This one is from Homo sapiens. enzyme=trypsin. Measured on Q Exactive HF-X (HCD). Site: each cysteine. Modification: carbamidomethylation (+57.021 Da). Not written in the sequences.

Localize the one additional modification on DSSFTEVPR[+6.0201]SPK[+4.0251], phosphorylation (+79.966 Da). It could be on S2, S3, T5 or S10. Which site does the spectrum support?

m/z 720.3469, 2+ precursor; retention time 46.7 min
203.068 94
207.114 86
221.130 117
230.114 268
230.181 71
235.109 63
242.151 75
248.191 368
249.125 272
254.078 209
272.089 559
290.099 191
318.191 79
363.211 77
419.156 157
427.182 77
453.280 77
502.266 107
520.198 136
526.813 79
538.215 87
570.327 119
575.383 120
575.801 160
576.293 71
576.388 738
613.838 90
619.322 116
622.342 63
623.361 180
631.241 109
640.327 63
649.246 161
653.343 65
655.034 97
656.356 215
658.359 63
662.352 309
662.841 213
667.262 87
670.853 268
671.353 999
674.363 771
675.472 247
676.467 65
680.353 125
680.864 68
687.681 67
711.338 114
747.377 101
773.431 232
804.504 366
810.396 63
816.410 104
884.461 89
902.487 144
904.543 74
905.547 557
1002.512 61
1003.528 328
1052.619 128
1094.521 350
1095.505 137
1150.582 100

Fits S10, not T5: y5 at 674.363, y6 at 773.431 and y7 at 902.487. What is seen for y5 at 674.363, y6 at 773.431 and y8 at 1003.528 fits S10 and does not fit S3. Agreement with y5 at 674.363, y6 at 773.431 and y8 at 1003.528 is found for S10 but not for S2. The answer is S10, corresponding to DSSFTEVPR[+6.0201]S[+79.9663]PK[+4.0251].

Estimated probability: 0.99
Labelled peaks: 203.068: b2; 207.114: int(SF-CO); 221.130: int(FT-CO); 230.181: y2-H2O; 235.109: int(SF); 248.191: y2; 249.125: int(FT); 272.089: b3-H2O; 290.099: b3; 419.156: b4-H2O; 427.182: int(PR[+6.0201]S[+79.9663]); 453.280: y8-H3PO4²⁺; 502.266: y8²⁺; 520.198: b5-H2O; 526.813: y9-H3PO4²⁺; 538.215: b5; 570.327: y10-H3PO4²⁺; 575.801: y9²⁺; 576.388: y5-H3PO4; 613.838: y11-H3PO4²⁺; 619.322: y10²⁺; 649.246: b6-H2O; 656.356: y5-H2O; 662.841: y11²⁺; 667.262: b6; 671.353: precursor-H3PO4²⁺; 674.363: y5; 711.338: precursor-H2O²⁺; 773.431: y6; 804.504: y7-H3PO4; 884.461: y7-H2O; 902.487: y7; 905.547: y8-H3PO4; 1003.528: y8; 1052.619: y9-H3PO4; 1094.521: b10-H3PO4; 1150.582: y9